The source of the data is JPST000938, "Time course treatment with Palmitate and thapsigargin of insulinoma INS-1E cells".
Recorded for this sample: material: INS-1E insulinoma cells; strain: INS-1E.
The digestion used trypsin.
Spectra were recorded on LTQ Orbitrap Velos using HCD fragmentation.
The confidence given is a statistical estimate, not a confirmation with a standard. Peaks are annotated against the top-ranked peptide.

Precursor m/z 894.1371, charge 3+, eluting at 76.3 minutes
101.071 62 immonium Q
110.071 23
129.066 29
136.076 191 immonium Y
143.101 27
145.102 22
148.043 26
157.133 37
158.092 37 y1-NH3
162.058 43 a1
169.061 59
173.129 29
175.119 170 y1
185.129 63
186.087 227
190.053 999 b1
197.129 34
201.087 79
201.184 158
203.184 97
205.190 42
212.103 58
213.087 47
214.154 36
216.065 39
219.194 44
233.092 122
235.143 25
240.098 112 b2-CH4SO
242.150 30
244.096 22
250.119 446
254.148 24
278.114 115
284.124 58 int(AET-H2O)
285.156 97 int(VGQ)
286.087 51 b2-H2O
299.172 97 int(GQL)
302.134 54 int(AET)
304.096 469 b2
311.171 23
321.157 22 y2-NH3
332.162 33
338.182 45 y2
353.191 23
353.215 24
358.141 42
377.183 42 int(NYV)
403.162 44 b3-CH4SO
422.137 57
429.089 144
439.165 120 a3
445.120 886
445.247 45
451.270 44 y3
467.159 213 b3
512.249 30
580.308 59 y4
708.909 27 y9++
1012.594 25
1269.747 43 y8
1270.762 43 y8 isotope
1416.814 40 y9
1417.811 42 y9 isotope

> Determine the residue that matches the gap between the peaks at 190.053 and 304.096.
They sit 114.043 apart, and that matches asparagine (N) (residue mass 114.043).

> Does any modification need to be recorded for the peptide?
Yes, the peptide has acetylation on the N-terminus, oxidation on M1 and an iTRAQ 8-plex tag on K16.

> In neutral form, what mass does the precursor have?
That works out to 2679.389 Da: (m/z − 1.00728) × 3.

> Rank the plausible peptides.
(+42.01)-M(+15.99)NYVGQLAETVFGTVK(+304.21)ELYR
Match confidence: 0.99

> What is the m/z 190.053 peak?
The peak at m/z 190.053 is assigned to b1, which represents the first residue (M), charge 1+.

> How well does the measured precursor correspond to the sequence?
A theoretical m/z of 894.1368 puts the error at +0.4 ppm.

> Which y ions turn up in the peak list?
y1, y2, y3, y4, y8 and y9.

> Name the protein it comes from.
phosphatidate phosphatase (Lpin3, A0A8I6AUU1, Rattus norvegicus), residues 1 to 20.